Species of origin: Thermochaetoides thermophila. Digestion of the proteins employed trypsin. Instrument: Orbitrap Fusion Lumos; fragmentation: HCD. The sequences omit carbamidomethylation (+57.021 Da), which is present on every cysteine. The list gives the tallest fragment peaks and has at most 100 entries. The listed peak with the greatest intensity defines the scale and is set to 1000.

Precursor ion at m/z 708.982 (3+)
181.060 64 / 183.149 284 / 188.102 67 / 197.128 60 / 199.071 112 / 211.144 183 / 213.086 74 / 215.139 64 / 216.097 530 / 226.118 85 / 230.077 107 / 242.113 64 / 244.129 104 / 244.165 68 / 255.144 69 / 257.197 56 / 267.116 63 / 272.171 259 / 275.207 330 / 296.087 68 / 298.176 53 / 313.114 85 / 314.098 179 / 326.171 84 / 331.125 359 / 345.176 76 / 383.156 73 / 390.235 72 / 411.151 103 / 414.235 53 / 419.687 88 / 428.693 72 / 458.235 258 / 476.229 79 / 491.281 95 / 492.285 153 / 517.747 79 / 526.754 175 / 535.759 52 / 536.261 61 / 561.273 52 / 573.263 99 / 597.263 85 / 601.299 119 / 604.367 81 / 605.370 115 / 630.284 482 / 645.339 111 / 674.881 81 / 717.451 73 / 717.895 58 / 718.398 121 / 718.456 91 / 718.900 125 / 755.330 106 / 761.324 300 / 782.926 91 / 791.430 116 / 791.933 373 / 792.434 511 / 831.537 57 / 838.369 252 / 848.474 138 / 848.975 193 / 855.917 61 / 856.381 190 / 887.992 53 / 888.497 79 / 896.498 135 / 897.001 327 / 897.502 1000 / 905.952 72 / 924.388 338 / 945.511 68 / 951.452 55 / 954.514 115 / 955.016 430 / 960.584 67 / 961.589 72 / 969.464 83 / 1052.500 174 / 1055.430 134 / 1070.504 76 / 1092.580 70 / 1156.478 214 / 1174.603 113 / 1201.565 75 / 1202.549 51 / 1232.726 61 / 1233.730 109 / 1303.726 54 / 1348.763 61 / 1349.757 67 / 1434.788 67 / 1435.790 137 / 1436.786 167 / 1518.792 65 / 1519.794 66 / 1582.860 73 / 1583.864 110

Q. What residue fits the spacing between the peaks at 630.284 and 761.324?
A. The distance between the peaks is 131.040, which fits the residue mass of methionine (M), 131.040.

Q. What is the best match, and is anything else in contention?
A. HTTADATGTITMYMGN(+0.98)GEPR
Match probability: 99%

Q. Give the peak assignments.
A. 230.077 GN(+0.98)G internal, 255.144 y2-NH3, 272.171 y2, 419.687 b9-H2O 2+, 428.693 b9 2+, 458.235 y4, 476.229 b10-H2O 2+, 526.754 b11-H2O 2+, 535.759 b11 2+, 536.261 b11 2+ M+1, 573.263 y5, 597.263 b6, 630.284 y6, 755.330 b8, 761.324 y7, 838.369 b9-H2O, 856.381 b9, 924.388 y8, 951.452 b10-H2O, 969.464 b10, 1052.500 b11-H2O, 1055.430 y9, 1070.504 b11, 1156.478 y10